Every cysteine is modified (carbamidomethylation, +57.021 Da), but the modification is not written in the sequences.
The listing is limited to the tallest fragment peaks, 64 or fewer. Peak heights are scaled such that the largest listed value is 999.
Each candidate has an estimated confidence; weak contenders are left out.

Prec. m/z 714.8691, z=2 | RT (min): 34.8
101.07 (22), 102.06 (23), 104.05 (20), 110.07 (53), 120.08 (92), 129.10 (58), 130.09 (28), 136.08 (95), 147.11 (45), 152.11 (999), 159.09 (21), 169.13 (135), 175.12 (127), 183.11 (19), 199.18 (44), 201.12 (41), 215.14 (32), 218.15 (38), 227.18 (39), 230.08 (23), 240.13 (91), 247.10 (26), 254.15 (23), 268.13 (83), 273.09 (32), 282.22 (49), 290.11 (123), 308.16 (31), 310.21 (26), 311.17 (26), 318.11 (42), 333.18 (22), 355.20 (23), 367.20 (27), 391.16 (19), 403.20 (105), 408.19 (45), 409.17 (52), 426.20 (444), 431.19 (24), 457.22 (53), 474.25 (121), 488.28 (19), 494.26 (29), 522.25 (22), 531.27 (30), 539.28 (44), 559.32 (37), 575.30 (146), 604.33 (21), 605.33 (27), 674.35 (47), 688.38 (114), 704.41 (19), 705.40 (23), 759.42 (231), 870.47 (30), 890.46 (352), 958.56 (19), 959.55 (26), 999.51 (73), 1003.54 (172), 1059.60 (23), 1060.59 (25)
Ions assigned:
175.12,y1 +R
474.25,y4 +PAM
575.30,y5 +T
688.38,y6 +I
759.42,y7 +A
890.46,y8 +M
1003.54,y9 +L
230.08,b2 +DN
426.20,b3 +K[Crotonyl]
539.28,b4 +L
457.22,y4-NH3
408.19,b3-H2O
409.17,b3-NH3
522.25,b4-NH3
104.05,immonium M
Matches:
1. DNK[Crotonyl]LMAITPAMR: 0.99
Modified residues: crotonylation on K3
Cleavages seen: 8 of 11
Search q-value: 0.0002
Measured neutral mass: 1427.724 Da
Order not shown by the fragments: D1-N2, P9-M11

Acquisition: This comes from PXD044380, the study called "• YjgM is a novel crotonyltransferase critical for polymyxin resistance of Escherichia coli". The analysed material came from Escherichia coli. Recorded for this sample: material: whole-cell protein; genotype: wild type; extract: crotonyl-lysine peptide enrichment. Digestion protease: trypsin. Measured on Q Exactive (HCD).